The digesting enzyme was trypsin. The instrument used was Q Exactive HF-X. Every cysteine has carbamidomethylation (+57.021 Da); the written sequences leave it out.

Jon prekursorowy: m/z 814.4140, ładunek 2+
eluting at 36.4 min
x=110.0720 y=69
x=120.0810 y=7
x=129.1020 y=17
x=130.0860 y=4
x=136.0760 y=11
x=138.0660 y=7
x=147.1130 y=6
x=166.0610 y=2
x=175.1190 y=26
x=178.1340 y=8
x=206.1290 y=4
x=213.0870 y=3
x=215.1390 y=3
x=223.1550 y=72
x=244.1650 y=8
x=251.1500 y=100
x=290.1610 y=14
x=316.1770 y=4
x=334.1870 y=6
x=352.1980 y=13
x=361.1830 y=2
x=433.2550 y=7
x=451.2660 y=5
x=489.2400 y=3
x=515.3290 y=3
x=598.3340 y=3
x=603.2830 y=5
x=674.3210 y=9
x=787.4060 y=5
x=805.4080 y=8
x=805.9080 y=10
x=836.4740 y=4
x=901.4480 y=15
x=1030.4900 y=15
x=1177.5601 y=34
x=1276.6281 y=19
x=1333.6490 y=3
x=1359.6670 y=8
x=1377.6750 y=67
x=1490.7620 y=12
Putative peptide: HLTVFENLANQADR (0.99)
Modifications: none; Backbone bonds with an ion: 12 of 13; Observed mass: 1626.813 Da; Order not fixed by the main ion series: A12-D13
Marked peaks:
175.1190: y_1 +R
361.1830: y_3 +AD
489.2400: y_4 +Q
603.2830: y_5 +N
674.3210: y_6 +A
787.4060: y_7 +L
901.4480: y_8 +N
1030.4900: y_9 +E
1177.5601: y_10 +F
1276.6281: y_11 +V
1377.6750: y_12 +T
1490.7620: y_13 +L
251.1500: b_2 +HL
352.1980: b_3 +T
451.2660: b_4 +V
598.3340: b_5 +F
1359.6670: y_12-H2O
334.1870: b_3-H2O
433.2550: b_4-H2O
223.1550: a_2
805.4080: precursor-H2O^2
215.1390: internal LT
110.0720: imm. H
120.0810: imm. F
805.9080: precursor-H2O^2+i